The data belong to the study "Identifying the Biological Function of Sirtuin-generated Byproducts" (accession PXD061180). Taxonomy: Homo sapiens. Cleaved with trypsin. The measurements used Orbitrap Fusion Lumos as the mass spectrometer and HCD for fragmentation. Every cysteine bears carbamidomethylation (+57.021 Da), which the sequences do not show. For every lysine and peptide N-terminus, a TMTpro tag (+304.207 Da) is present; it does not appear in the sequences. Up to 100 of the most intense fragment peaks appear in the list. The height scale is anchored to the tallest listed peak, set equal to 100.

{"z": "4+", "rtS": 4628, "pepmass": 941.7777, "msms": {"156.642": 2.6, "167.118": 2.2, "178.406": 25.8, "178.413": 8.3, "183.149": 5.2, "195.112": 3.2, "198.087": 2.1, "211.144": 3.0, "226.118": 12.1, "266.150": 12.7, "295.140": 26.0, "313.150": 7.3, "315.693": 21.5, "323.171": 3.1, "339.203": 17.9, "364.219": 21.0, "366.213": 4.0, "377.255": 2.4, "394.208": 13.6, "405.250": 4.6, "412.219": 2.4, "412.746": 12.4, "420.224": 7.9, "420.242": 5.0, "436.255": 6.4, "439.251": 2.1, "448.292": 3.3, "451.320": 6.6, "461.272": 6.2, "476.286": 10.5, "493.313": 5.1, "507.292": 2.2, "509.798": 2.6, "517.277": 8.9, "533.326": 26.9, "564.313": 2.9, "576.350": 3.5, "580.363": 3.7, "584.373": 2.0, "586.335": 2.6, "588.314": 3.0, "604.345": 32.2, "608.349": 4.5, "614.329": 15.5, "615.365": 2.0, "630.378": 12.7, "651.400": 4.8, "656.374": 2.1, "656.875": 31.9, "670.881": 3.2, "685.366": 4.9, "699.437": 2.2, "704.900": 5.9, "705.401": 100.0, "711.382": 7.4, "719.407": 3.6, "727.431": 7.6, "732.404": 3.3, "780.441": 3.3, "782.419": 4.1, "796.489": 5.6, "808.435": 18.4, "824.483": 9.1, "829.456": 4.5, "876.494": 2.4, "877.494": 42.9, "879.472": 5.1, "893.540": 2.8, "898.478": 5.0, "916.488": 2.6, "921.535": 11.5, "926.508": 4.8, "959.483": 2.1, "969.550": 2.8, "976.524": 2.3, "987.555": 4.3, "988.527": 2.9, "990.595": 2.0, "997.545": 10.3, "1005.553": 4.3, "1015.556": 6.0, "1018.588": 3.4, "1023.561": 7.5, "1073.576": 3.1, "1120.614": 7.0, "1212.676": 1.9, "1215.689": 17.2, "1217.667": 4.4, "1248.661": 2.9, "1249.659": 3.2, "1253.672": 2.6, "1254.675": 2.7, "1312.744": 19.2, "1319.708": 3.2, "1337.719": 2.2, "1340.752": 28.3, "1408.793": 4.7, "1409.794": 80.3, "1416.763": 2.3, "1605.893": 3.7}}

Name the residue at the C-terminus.
The residue is lysine (K).

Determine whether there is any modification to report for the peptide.
No, none to report.

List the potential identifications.
DLPPPPPPPQPPAPIQPQSVPPPIQPEAEK [0.99]

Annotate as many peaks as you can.
167.118 internal PP-CO; 183.149 internal LP-CO; 195.112 internal PP; 211.144 internal LP; 226.118 internal PQ; 266.150 internal PPA; 295.140 internal PQS-H2O; 313.150 internal PQS; 323.171 internal PPQ; 339.203 internal PIQ; 394.208 internal QPPA; 405.250 internal LPPP; 412.219 internal PQSV; 420.224 internal PPPQ; 420.242 b1; 436.255 internal PIQP; 439.251 y5++; 451.320 y1; 476.286 internal PPAPI; 507.292 internal PAPIQ; 517.277 internal PPPPQ; 533.326 b2; 564.313 internal PIQPQ; 580.363 y2; 588.314 internal PPQPPA; 604.345 internal PPAPIQ; 608.349 y8++; 614.329 internal PPPPPQ; 630.378 b3; 651.400 y3; 656.875 y9++; 699.437 a4; 705.401 y10++; 727.431 b4; 780.441 y4; 796.489 a5; 824.483 b5; 877.494 y5; 893.540 a6; 921.535 b6; 988.527 y6-NH3; 990.595 a7; 1005.553 y6; 1018.588 b7; 1215.689 y8; 1312.744 y9; 1340.752 b10; 1409.794 y10; 1605.893 b13

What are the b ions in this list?
b1, b2, b3, b4, b5, b6, b7, b10 and b13.